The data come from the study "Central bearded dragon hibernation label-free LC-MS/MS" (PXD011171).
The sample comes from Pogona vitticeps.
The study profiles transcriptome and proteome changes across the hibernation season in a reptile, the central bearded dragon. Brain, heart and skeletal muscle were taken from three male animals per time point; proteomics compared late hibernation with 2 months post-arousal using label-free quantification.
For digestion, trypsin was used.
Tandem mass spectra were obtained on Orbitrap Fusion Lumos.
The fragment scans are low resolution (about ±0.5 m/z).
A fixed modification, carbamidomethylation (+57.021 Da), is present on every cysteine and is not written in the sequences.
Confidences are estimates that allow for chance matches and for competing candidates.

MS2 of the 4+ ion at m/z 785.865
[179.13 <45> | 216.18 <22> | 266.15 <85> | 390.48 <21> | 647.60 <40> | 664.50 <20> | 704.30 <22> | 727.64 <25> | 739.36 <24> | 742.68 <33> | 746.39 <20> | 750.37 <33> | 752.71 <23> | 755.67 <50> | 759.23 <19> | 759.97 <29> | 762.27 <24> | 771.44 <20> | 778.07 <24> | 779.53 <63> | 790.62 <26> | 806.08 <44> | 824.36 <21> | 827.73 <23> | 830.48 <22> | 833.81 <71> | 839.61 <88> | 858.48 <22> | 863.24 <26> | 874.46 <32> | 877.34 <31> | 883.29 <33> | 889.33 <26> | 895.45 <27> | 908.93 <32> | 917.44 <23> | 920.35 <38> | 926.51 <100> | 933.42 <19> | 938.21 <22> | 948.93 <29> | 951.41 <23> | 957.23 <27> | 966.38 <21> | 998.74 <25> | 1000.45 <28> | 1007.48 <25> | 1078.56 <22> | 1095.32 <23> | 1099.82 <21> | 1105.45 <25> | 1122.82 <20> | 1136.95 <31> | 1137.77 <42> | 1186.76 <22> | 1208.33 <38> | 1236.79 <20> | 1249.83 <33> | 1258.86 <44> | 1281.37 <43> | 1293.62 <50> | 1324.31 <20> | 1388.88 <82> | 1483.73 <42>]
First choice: SQSSNPGEAKHGIPEAADVRGTPQTMEVSC
Estimated probability: 0.90
PTMs: only the fixed ones
Molecular formula: C127H206N40O49S2
Backbone bonds with an ion: 11 of 29
Source protein: Protein NDRG3 isoform X1 (NDRG3, A0A6J0ST60)
Position in protein: 358-387
Organism: Pogona vitticeps
Neutral mass: 3139.431 Da
Residues whose order the peaks leave open: S1-Q2, S3-A9, K10-I13, P14-D18, V19-T22, P23-Q24
Peak annotations: y1 = 179.13, y2 = 266.15, y8 = 951.41, b2 = 216.18, b9 = 858.48, b13 = 1293.62, b13 2+ = 647.60, b18 2+ = 889.33, b24 2+ = 1208.33, b24 3+ = 806.08, b25 2+ = 1258.86, b25 3+ = 839.61, b26 2+ = 1324.31, b26 3+ = 883.29, b27 2+ = 1388.88, b27 3+ = 926.51, y8-H2O = 933.42, b11-H2O = 1105.45, b20-H2O 2+ = 1007.48, b25-H2O 2+ = 1249.83, a9 = 830.48